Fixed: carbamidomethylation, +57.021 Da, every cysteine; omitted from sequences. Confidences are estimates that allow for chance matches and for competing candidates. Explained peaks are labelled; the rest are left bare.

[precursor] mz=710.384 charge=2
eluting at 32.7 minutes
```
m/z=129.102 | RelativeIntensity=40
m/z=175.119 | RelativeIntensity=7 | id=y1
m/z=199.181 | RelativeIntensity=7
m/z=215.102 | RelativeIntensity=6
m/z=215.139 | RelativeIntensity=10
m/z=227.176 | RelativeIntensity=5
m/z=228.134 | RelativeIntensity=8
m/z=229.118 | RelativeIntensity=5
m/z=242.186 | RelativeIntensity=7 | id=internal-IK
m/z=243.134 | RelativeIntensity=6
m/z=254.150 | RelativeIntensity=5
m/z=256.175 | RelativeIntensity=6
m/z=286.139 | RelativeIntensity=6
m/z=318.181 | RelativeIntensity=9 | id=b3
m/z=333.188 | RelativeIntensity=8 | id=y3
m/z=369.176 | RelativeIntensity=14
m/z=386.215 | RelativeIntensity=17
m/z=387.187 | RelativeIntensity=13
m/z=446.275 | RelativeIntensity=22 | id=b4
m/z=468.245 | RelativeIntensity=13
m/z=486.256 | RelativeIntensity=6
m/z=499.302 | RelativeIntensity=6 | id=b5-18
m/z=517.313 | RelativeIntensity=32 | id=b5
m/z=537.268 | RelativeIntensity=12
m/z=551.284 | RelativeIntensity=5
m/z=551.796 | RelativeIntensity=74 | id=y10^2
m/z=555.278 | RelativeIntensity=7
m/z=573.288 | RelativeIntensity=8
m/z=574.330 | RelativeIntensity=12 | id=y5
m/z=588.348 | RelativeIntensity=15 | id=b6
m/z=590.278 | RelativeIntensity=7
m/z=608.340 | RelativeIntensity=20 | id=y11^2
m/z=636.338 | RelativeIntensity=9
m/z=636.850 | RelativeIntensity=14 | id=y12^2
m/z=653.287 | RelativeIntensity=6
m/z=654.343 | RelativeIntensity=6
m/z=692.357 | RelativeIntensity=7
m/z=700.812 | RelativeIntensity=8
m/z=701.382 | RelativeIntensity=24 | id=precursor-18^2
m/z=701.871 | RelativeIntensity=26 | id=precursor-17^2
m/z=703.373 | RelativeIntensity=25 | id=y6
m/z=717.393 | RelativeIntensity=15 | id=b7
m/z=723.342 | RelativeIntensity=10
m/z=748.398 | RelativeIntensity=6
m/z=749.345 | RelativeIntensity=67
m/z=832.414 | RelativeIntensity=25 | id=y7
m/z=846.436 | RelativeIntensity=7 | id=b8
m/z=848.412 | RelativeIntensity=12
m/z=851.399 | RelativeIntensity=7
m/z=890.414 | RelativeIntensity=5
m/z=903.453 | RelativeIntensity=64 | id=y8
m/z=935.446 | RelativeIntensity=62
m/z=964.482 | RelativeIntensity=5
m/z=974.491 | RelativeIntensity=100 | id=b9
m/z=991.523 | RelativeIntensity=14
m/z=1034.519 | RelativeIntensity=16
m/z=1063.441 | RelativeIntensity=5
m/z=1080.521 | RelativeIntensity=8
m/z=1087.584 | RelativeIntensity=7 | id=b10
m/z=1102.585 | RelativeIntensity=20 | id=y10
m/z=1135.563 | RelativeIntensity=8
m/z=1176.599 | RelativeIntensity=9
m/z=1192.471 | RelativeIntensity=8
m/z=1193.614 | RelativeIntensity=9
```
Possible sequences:
1. FGIKAAEEQLSAR - 99%
Calculated monoisotopic mass: 1418.7518 Da
Observed mass: 1418.753 Da
Order not shown by the fragments: S11-A12

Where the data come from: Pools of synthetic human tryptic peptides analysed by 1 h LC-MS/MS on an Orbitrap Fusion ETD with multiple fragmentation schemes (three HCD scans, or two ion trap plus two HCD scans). Note that fragmentation was by HCD. No biological sample was used; the peptides were synthesised.